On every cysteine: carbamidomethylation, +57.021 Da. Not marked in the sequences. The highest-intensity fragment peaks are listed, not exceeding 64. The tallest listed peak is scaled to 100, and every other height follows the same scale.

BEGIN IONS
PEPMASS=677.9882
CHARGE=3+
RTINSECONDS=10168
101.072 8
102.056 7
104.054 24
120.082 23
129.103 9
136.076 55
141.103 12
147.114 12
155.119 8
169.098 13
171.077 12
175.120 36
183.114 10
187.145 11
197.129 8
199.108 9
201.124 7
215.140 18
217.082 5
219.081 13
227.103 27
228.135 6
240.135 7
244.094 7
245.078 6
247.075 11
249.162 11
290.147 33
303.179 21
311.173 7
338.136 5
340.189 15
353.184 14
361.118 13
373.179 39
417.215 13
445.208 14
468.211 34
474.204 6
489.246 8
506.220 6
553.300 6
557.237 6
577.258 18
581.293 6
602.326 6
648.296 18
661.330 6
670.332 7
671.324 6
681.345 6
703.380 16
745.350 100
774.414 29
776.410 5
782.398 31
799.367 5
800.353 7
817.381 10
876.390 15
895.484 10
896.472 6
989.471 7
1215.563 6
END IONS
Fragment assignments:
175.120,y1
290.147,y2
506.220,y4
577.258,y5
648.296,y6
745.350,y7
373.179,y7++
876.390,y8
989.471,y9
1215.563,y11
247.075,b2
361.118,b3
474.204,b4
817.381,b7
557.237,b5-H2O
670.332,b6-H2O
799.367,b7-H2O
800.353,b7-NH3
219.081,a2
141.103,int PA-CO
169.098,int PA
187.145,int LT-CO
197.129,int LT-H2O
199.108,int EP-CO
215.140,int LT
217.082,int TD
227.103,int EP
228.135,int NL
240.135,int PAA
340.189,int LEP
102.056,immonium E
104.054,immonium M
Sequences that fit:
#1 DMNLTLEPEIMPAATDN[Deamidated]R - 99%
Mods: deamidation on N17
Theoretical neutral mass: 2030.9289 Da
Share of listed intensity explained: 55%
Stretches of unproven order: D1-M2, T5-E7, P8-E9, T15-D16

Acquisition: organism=Homo sapiens. Experimental condition: method: Q Exactive, LC-MS/MS. Proteolytic enzyme: trypsin. Fragmentation used: HCD.